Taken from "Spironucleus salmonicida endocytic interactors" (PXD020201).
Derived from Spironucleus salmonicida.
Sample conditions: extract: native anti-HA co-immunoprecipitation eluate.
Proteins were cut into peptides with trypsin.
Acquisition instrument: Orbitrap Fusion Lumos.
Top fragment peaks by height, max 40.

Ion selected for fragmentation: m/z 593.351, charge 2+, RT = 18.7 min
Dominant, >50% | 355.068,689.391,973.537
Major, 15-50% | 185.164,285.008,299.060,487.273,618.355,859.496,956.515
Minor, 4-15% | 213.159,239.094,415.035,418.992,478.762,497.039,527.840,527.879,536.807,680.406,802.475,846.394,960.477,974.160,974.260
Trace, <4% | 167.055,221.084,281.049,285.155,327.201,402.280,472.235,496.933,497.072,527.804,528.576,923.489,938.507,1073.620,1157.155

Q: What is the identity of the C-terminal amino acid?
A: Arginine, symbol R.

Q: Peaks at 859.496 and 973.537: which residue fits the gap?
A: Peak-to-peak difference 114.041; matches asparagine (N), residue mass 114.043.

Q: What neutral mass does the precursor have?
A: It comes to 1184.687 Da, via (m/z − 1.00728) × 2.

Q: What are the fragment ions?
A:
| m/z | ion |
|---|---|
| 402.280 | y3 |
| 618.355 | y5 |
| 689.391 | y6 |
| 802.475 | y7 |
| 859.496 | y8 |
| 973.537 | y9 |
| 487.273 | y9^2 |
| 536.807 | y10^2 |
| 213.159 | b2 |
| 327.201 | b3 |
| 956.515 | y9-NH3 |
| 478.762 | y9-NH3^2 |
| 527.804 | y10-H2O^2 |
| 185.164 | a2 |
| 285.155 | int NGL |

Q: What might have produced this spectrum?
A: LVNGLASEKVR
Confidence: 0.99

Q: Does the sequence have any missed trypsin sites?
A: 1, namely after K9.

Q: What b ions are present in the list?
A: b2 and b3.

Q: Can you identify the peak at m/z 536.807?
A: That peak, m/z 536.807, is y10^2: the last 10 residues (VNGLASEKVR), charge 2+.